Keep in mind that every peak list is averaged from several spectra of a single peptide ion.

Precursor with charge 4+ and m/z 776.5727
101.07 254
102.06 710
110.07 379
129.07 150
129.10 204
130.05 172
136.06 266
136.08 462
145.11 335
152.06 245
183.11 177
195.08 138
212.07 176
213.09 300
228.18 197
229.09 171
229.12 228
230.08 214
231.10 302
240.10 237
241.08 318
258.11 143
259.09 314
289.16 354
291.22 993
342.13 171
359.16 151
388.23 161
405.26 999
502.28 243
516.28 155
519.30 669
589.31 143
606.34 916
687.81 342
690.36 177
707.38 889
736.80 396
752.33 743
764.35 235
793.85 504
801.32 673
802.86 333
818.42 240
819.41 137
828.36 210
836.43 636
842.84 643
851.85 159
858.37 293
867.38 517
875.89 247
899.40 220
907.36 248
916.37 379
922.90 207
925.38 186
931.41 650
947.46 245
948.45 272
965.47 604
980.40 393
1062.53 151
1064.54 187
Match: [iTRAQ4plex]-LEEERS[Phospho]NTC[Carbamidomethyl]EET[Phospho]EQVEETSNNK[iTRAQ4plex]
Match confidence: 0.55
Alternatives: [iTRAQ4plex]-LEEERSNT[Phospho]C[Carbamidomethyl]EET[Phospho]EQVEETSNNK[iTRAQ4plex] (0.45)
Same sequence; the site is what is uncertain.
Peak assignments, taking the likeliest candidate: 291.22 [y1], 405.26 [y2], 519.30 [y3], 606.34 [y4], 707.38 [y5], 836.43 [y6], 965.47 [y7], 1064.54 [y8], 516.28 [b3], 736.80 [b10(2+)], 801.32 [b11(2+)], 388.23 [y2-NH3], 502.28 [y3-NH3], 589.31 [y4-NH3], 690.36 [y5-NH3], 818.42 [y6-H2O], 819.41 [y6-NH3], 947.46 [y7-H2O], 948.45 [y7-NH3], 687.81 [b10-H3PO4(2+)], 752.33 [b11-H3PO4(2+)], 842.84 [b12-H3PO4(2+)], 907.36 [b13-H3PO4(2+)], 213.09 [internal-ET-H2O], 229.09 [internal-NN], 229.12 [internal-VE], 231.10 [internal-ET], 240.10 [internal-EQ-H2O], 241.08 [internal-EE-H2O], 258.11 [internal-EQ], 259.09 [internal-EE], 101.07 [Imm-Q], 102.06 [Imm-E], 145.11 [intact tag]

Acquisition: Origin (species): Plasmodium falciparum. The technique used to fragment the peptides was HCD.